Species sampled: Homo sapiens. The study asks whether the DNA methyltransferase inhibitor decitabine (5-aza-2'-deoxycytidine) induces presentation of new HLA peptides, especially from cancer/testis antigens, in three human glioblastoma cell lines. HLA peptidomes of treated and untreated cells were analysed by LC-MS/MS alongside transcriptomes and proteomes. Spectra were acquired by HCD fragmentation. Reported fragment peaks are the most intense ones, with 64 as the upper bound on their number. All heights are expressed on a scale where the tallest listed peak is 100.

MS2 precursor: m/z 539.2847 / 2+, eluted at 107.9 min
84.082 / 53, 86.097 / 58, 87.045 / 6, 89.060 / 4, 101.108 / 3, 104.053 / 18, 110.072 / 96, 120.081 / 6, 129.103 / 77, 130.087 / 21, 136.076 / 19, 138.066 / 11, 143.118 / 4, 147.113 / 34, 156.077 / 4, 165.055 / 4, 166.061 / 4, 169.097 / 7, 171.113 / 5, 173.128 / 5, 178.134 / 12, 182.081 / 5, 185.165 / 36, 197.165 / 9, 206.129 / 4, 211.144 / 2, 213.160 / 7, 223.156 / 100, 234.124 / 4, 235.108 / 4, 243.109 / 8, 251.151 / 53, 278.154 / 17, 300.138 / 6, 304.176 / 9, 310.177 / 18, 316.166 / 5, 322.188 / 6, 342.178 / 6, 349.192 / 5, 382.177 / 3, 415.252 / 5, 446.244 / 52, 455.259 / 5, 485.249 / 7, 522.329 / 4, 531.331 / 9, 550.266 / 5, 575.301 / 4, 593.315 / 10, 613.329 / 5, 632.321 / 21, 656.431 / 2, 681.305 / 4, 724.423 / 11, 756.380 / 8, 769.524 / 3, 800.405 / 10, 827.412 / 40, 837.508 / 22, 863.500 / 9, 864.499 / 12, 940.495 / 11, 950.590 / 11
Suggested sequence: HIAYFPAMK
Assignment confidence: 0.99
Elemental formula: C52H76N12O11S; Calculated mass: 1076.5477 Da; Protein: Nck-associated protein 1 (NCKAP1, Q9Y2A7); Protein positions: 804-812; Organism: Homo sapiens; Precursor neutral mass: 1076.555 Da; Residues whose order the peaks leave open: none
Identified fragments: 84.082 immonium K-NH3; 86.097 immonium L/I; 101.108 immonium K; 104.053 immonium M; 110.072 immonium H; 120.081 immonium F; 129.103 y1-H2O; 130.087 y1-NH3; 136.076 immonium Y; 147.113 y1; 169.097 int PA; 223.156 a2; 234.124 b4-H2O++; 235.108 int AY; 251.151 b2; 278.154 y2; 300.138 int PAM; 304.176 b3-H2O; 316.166 int FPA; 322.188 b3; 349.192 y3; 382.177 int AYF; 446.244 y4; 485.249 b4; 593.315 y5; 632.321 b5; 756.380 y6; 800.405 b7; 827.412 y7; 940.495 y8